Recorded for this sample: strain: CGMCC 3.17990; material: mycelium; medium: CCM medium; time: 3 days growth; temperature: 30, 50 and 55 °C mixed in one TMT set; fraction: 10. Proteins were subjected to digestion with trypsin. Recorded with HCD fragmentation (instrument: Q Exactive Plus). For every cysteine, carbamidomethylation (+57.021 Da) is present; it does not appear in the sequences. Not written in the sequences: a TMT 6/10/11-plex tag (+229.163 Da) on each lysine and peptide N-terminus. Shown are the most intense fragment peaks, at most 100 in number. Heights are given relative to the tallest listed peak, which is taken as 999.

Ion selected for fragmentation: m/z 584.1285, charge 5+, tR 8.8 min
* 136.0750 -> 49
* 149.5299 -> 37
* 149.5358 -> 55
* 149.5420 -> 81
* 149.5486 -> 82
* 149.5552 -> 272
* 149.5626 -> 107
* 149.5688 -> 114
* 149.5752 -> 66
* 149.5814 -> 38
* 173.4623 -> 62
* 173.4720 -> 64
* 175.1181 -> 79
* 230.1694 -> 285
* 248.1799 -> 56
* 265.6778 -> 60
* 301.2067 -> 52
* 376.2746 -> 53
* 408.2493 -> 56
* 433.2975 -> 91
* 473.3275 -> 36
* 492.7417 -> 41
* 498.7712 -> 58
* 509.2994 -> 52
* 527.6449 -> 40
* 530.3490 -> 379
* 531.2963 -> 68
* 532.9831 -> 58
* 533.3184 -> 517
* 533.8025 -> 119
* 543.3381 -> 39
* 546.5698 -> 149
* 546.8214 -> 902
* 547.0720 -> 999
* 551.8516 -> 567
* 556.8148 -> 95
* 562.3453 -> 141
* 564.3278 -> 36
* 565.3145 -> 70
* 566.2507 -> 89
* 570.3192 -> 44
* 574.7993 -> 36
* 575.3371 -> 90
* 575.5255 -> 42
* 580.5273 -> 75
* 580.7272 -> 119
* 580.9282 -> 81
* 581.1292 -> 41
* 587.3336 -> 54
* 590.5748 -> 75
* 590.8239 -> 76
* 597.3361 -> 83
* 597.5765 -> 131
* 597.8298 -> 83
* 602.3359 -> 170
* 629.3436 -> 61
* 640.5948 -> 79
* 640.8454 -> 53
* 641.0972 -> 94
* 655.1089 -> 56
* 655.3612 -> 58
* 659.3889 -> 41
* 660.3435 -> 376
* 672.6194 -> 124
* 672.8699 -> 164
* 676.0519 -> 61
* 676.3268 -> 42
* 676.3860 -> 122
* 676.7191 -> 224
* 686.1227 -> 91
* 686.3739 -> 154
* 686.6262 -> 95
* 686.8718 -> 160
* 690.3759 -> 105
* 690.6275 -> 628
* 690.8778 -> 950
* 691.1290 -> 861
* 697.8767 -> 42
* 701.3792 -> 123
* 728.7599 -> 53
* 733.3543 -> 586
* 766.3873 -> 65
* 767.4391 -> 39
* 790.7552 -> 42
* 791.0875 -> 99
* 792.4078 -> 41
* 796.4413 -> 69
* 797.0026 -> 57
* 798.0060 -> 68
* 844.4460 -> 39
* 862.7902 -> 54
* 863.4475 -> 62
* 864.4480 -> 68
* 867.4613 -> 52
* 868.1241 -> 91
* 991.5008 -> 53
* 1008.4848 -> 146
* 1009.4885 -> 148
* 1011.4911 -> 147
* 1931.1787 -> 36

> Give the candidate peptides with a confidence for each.
1. ATESN[+0.9840]GGKDQKPAEREPGK, high, 98%

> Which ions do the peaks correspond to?
376.2746: y(1) | 433.2975: y(2) | 530.3490: y(3) | 265.6778: y(3)^2+ | 659.3889: y(4) | 408.2493: y(5)^2+ | 556.8148: y(8)^2+ | 533.3184: y(10)^3+ | 728.7599: y(14)^3+ | 301.2067: b(1) | 531.2963: b(3) | 733.3543: b(5) | 660.3435: b(9)^2+ | 602.3359: b(11)^3+ | 701.3792: b(14)^3+ | 580.5273: precursor-H2O^5+ | 580.7272: precursor-NH3^5+ | 587.3336: int. N[+0.9840]GGK | 230.1694: cleaved tag | 580.9282: precursor-NH3^5+ M+1 | 581.1292: precursor-NH3^5+ M+2

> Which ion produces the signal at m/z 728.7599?
You are looking at y(14)^3+ at m/z 728.7599, which corresponds to the last 14 residues (GGKDQKPAEREPGK), charge 3+.